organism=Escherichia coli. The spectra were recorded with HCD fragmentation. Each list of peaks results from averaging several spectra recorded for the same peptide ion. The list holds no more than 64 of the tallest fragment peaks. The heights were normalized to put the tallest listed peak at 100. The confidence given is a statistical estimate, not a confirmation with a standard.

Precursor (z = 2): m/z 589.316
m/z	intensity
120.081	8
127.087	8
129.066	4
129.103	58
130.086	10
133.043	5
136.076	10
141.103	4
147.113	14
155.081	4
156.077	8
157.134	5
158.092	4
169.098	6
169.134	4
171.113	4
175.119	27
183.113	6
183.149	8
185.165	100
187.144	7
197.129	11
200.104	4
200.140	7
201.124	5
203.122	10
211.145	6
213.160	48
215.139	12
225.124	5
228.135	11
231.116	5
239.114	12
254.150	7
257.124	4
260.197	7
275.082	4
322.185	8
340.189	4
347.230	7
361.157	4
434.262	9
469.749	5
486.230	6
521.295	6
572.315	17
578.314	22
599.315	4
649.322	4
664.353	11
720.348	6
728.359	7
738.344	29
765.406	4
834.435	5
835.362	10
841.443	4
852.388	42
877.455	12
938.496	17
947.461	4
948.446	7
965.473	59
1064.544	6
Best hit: LVLNC[Carbamidomethyl]GSSSLK
Probability correct: 70%
Other contenders: LVINC[Carbamidomethyl]GSSSIK [30%]
I/L variants: identical fragment masses.
Ion assignments (first sequence):
185.165	a2
965.473	y9
129.103	y1-H2O
213.160	b2
852.388	y8
738.344	y7
578.314	y6
147.113	y1
228.135	internal-LN
835.362	y8-NH3
130.086	y1-NH3
434.262	y4
948.446	y9-NH3
347.230	y3
200.140	internal-LN-CO
260.197	y2
183.113	internal-SL-H2O
1064.544	y10
521.295	y5
133.043	imm C(cam)
201.124	internal-SL
275.082	internal-NC[Carbamidomethyl]
947.461	y9-H2O